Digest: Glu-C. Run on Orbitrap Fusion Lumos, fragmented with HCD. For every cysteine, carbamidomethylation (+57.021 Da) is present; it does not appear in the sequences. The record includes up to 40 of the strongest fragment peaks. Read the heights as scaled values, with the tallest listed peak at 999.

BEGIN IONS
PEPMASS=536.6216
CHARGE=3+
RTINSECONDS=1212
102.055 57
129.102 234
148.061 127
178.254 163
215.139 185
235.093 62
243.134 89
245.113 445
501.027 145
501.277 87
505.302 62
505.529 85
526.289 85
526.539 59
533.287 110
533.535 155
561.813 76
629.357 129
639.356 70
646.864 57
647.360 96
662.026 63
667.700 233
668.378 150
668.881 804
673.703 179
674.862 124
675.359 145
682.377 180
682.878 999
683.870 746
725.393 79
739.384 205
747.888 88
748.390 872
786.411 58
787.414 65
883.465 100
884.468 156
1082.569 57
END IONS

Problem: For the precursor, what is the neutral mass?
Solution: M = (m/z − 1.00728) × 3 = 1606.843 Da.

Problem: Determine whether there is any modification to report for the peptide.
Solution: No.

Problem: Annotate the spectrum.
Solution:
y1+ +E: 148.061
y2+ +P: 245.113
y8+: 786.411
y9+ +P: 883.465
y14++: 747.888
b2+ +IE: 243.134
b6+: 725.393
b12++: 646.864
b13++ +A: 682.377
a2+: 215.139
Imm-E: 102.055

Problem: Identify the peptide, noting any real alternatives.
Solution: IEQRPTPGSRLGAPE
P(correct): 0.99

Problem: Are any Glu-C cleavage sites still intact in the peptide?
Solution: Cleavage was missed after E2, for a total of 1.